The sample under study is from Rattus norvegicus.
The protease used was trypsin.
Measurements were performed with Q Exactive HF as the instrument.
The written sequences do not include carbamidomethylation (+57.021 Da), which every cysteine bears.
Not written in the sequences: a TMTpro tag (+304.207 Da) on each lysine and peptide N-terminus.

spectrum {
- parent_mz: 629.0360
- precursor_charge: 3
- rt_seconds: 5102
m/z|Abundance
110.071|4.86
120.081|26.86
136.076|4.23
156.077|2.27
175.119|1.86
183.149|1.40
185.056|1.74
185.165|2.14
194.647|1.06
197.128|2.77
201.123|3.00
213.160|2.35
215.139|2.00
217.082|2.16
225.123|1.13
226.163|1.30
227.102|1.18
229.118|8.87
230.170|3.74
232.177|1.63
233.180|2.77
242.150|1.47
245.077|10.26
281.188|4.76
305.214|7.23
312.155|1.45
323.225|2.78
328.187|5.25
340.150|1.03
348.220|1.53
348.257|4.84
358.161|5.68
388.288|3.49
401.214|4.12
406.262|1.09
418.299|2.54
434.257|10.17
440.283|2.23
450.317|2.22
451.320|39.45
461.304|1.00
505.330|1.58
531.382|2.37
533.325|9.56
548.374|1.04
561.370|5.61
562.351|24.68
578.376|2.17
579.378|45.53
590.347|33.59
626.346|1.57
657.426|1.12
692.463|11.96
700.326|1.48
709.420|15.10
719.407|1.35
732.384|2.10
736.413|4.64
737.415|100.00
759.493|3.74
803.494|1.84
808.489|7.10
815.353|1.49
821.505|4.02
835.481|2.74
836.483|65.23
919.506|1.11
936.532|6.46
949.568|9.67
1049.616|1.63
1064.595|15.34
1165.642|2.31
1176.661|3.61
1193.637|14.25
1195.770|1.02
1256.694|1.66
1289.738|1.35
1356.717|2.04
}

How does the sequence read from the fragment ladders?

Precursor: m/z 629.0360; charge: 3+; neutral mass: 1884.086 Da.

y ions read from the C-terminal end; the starting point is water plus a proton (19.018):
y1 451.320: +432.302 = K(+304.21)
y2 579.378: +128.058 = Q
y3 692.463: +113.085 = L/I
y4 821.505: +129.042 = E
y5 936.532: +115.027 = D
y6 1049.616: +113.084 = L/I
MH+ exceeds the last y ion by 835.48, corresponding to residues left unassigned

b series | from N-terminus | start H+ (1.007):
b1 434.257: +433.250 = E with the terminal +304.21
b2 533.325: +99.068 = V
b3 590.347: +57.022 = G
b4 737.415: +147.068 = F
b5 836.483: +99.068 = V
b6 949.568: +113.085 = L/I
b7 1064.595: +115.027 = D
b8 1193.637: +129.042 = E
Gap from the last b ion to MH+ - H2O: 673.45 = residues left unassigned

Result: EVGFVLDEIQK, 1884.085 Da (calculated). The ladders do not distinguish L from I.

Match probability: 99%
Peak annotations:
120.08: imm F
185.17: internal VL-CO
201.12: internal LD-CO
213.16: internal VL
217.08: internal DE-CO
226.16: y(1)++
229.12: internal LD
242.15: internal IQ
245.08: internal DE
305.21: intact tag
328.19: internal VLD
340.15: internal LDE-H2O
358.16: internal LDE
406.26: a(1)
434.26: b(1)
451.32: y(1)
505.33: a(2)
533.33: b(2)
561.37: y(2)-H2O
562.35: a(3)
579.38: y(2)
590.35: b(3)
692.46: y(3)
709.42: a(4)
719.41: b(4)-H2O
737.42: b(4)
803.49: y(4)-H2O
808.49: a(5)
821.51: y(4)
836.48: b(5)
919.51: y(5)-NH3
936.53: y(5)
949.57: b(6)
1049.62: y(6)
1064.60: b(7)
1165.64: a(8)
1193.64: b(8)